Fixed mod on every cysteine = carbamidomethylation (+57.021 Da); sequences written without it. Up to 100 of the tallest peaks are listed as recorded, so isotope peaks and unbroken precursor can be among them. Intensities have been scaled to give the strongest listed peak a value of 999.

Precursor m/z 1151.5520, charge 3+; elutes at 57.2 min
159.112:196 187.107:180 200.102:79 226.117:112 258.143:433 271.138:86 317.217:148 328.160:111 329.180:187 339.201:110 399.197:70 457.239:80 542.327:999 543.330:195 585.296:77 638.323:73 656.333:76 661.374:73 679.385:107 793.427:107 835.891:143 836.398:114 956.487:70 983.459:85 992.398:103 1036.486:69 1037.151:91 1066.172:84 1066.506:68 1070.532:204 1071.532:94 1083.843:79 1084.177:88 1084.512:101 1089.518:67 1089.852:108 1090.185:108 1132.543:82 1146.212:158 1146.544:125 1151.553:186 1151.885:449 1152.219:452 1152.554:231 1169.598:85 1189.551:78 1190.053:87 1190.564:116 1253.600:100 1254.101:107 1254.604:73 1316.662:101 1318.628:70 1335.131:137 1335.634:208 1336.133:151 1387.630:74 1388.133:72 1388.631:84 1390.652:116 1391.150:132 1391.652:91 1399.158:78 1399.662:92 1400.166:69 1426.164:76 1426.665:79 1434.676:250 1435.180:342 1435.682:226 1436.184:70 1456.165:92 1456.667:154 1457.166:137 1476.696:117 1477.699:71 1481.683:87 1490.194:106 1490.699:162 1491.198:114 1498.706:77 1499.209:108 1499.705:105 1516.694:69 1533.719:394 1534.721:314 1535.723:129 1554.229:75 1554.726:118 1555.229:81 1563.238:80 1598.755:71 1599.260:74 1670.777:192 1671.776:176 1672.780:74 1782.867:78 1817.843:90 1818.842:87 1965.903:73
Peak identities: 317.217: y(3), 159.112: y(3)++, 542.327: y(5), 679.385: y(6), 793.427: y(7), 956.487: y(8), 1070.532: y(9), 1169.598: y(10), 1316.662: y(11), 1476.696: y(12), 1533.719: y(13), 1670.777: y(14), 835.891: y(14)++, 1817.843: y(15), 1189.551: y(20)++, 1253.600: y(21)++, 1335.131: y(22)++, 1399.158: y(23)++, 1434.676: y(24)++, 1498.706: y(25)++, 1089.518: y(28)+++, 187.107: b(2), 258.143: b(3), 329.180: b(4), 457.239: b(5), 585.296: b(6), 656.333: b(7), 1318.628: b(12), 1782.867: b(16), 1387.630: b(24)++, 1456.165: b(25)++, 1516.694: y(13)-NH3, 1390.652: y(23)-NH3++, 1426.164: y(24)-NH3++, 1490.194: y(25)-NH3++, 1554.229: y(26)-NH3++, 638.323: b(7)-H2O, 1151.553: precursor+++, 200.102: AQ internal, 226.117: PQ internal, 271.138: AAQ internal, 328.160: AQQ internal, 339.201: PQL internal, 399.197: AAQQ internal, 543.330: y(5) isotope, 836.398: y(14)++ isotope, 1071.532: y(9) isotope, 1089.852: y(28)+++ isotope, 1090.185: y(28)+++ 2nd isotope, 1151.885: precursor+++ isotope, 1152.219: precursor+++ 2nd isotope, 1152.554: precursor+++ 3rd isotope, 1190.053: y(20)++ isotope, 1190.564: y(20)++ 2nd isotope, 1254.101: y(21)++ isotope, 1254.604: y(21)++ 2nd isotope, 1335.634: y(22)++ isotope, 1336.133: y(22)++ 2nd isotope, 1388.133: b(24)++ isotope, 1388.631: b(24)++ 2nd isotope, 1391.150: y(23)-NH3++ isotope, 1391.652: y(23)-NH3++ 2nd isotope, 1399.662: y(23)++ isotope, 1400.166: y(23)++ 2nd isotope, 1426.665: y(24)-NH3++ isotope, 1435.180: y(24)++ isotope, 1435.682: y(24)++ 2nd isotope, 1436.184: y(24)++ 3rd isotope, 1456.667: b(25)++ isotope, 1457.166: b(25)++ 2nd isotope, 1477.699: y(12) isotope, 1490.699: y(25)-NH3++ isotope, 1491.198: y(25)-NH3++ 2nd isotope, 1499.209: y(25)++ isotope, 1499.705: y(25)++ 2nd isotope, 1534.721: y(13) isotope, 1535.723: y(13) 2nd isotope, 1554.726: y(26)-NH3++ isotope, 1555.229: y(26)-NH3++ 2nd isotope, 1671.776: y(14) isotope, 1672.780: y(14) 2nd isotope, 1818.842: y(15) isotope
Suggested sequence: SVAAQQAQYKDQVAFFHGCFVNYNHPQLGK
Probability correct: 99%
Mods: only the fixed ones
Monoisotopic mass: 3451.6520 Da
Mass error: -5.2 ppm
Cleavages seen: 22 of 29
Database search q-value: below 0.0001
Measured neutral mass: 3451.634 Da

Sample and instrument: Digestion enzyme: trypsin. The peptide ions were fragmented by HCD; the mass spectrometer was Orbitrap Fusion Lumos.